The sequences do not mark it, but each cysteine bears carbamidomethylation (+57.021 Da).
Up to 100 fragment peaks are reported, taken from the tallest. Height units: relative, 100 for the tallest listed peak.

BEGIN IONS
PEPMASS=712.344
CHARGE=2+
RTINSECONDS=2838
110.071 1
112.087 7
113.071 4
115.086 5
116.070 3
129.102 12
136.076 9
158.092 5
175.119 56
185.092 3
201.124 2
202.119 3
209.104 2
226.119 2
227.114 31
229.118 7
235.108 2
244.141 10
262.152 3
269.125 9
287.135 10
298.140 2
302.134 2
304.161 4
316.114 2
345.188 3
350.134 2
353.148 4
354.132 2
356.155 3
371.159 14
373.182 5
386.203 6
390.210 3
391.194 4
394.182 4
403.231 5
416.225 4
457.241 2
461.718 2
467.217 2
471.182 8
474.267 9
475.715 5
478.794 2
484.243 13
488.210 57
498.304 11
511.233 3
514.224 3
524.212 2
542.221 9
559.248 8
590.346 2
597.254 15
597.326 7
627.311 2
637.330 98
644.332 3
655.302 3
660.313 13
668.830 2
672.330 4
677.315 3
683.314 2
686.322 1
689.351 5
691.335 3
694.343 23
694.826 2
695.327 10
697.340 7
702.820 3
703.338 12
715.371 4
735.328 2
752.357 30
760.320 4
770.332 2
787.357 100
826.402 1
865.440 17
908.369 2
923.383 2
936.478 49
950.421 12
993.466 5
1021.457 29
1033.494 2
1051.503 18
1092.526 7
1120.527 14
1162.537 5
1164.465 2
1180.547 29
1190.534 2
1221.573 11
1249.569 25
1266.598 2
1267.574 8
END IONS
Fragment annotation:
ion	m/z
y1 +R	175.119
y2 +E	304.161
y3 +V	403.231
y4 +A	474.267
y5 +Y	637.330
y6 +D	752.357
y7 +I	865.440
y8 +A	936.478
y9 +D	1051.503
y10 +E	1180.547
y11 2+ +R	668.830
b2 +SR	244.141
b3 +E	373.182
b4 +D	488.210
b5 +A	559.248
b6 +I	672.330
b7 +D	787.357
b7 2+	394.182
b8 +Y	950.421
b8 2+	475.715
b9 +A	1021.457
b9 2+	511.233
b10 +V	1120.527
b11 +E	1249.569
y1-NH3	158.092
y2-NH3	287.135
y3-NH3	386.203
y4-NH3	457.241
y6-NH3	735.328
y9-H2O	1033.494
y10-H2O	1162.537
y11-NH3 2+	660.313
b2-NH3	227.114
b3-NH3	356.155
b4-NH3	471.182
b5-NH3	542.221
b6-NH3	655.302
b7-NH3	770.332
a3	345.188
a6	644.332
a9	993.466
a10	1092.526
a11	1221.573
precursor-H2O 2+	703.338
int(ID-CO)	201.124
int(ID)	229.118
int(YA)	235.108
int(EDA)	316.114
int(DYA)	350.134
imm R-NH3	112.087
imm Y	136.076
Best hit: SREDAIDYAVER
Match probability: 0.99
PTMs: none
Stretches of unproven order: none

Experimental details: The protein sample was treated with trypsin for digestion. Instrument: Orbitrap Exploris 480 (fragmentation by HCD).